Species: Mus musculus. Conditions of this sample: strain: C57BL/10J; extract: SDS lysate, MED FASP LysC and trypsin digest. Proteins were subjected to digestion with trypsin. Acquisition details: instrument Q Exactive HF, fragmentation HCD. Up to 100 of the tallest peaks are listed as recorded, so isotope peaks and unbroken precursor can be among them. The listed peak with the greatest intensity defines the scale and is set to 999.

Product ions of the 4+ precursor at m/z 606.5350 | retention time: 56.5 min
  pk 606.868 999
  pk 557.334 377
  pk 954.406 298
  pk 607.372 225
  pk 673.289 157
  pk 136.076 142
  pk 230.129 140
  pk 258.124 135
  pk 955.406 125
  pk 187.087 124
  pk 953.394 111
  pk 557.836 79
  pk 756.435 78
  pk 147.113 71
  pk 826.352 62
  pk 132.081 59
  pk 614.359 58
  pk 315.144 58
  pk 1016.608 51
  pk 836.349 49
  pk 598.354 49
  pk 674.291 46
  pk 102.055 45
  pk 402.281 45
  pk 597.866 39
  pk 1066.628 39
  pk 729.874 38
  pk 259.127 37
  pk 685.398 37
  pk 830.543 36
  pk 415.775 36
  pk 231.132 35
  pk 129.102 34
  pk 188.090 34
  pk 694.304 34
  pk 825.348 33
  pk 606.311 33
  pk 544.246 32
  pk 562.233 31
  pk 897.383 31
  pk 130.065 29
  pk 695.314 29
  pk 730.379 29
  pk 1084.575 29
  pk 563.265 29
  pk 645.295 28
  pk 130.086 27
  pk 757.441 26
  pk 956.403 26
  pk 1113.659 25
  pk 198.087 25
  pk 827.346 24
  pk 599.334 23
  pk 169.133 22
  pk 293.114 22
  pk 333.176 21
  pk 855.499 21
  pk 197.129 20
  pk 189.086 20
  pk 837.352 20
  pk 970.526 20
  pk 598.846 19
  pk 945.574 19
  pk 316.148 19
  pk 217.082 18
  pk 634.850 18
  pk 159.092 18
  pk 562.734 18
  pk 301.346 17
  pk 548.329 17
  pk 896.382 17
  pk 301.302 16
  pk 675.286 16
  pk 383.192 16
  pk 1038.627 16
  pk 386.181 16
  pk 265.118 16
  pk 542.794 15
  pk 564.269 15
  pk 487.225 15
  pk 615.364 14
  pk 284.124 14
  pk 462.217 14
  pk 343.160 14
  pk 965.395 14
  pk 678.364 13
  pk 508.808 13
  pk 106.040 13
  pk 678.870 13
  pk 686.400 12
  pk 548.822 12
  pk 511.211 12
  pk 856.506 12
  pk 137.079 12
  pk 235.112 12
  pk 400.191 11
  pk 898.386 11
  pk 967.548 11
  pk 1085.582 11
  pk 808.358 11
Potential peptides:
* RDQSGEYECSALNDVAAPDVRK (99%)
Mods: none | Formula: C99H159N31O38S | Monoisotopic mass: 2422.1183 Da | Precursor error: -3.1 ppm | Intensity explained: 25% | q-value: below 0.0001 | Protein's organism: Mus musculus | Observed mass: 2422.111 Da | Order not shown by the fragments: R1-Q3, P18-D19, V20-R21
Interpreted peaks:
b6+	673.289
imm Y	136.076
y7+	756.435
y1+	147.113
y5+	614.359
b7+	836.349
b6+ isotope	674.291
imm E	102.055
y3+	402.281
y14++	729.874
y6+	685.398
y1-H2O+	129.102
b15-H2O++	825.348
b5+	544.246
y14++ isotope	730.379
y10+	1084.575
a6+	645.295
y1-NH3+	130.086
y7+ isotope	757.441
y11++	599.334
y8+	855.499
b7+ isotope	837.352
y9+	970.526
y12++	634.850
b17-H2O++	896.382
y10++	542.794
b4+	487.225
y5+ isotope	615.364
int. APD	284.124
int. LND	343.160
b8+	965.395
y13++	678.364
y13++ isotope	678.870
y6+ isotope	686.400
y8+ isotope	856.506
imm Y isotope	137.079
b4-H2O++	235.112
b3+	400.191
y10+ isotope	1085.582
a7+	808.358
Probably co-isolated: VPADIRLTSIK, charge 2, m/z 606.87; its peaks: b2+ 197.129, b4+ 383.192, y7+ 830.543, y8+ 945.574, y9+ 1016.608, b10+ 1066.628, y10+ 1113.659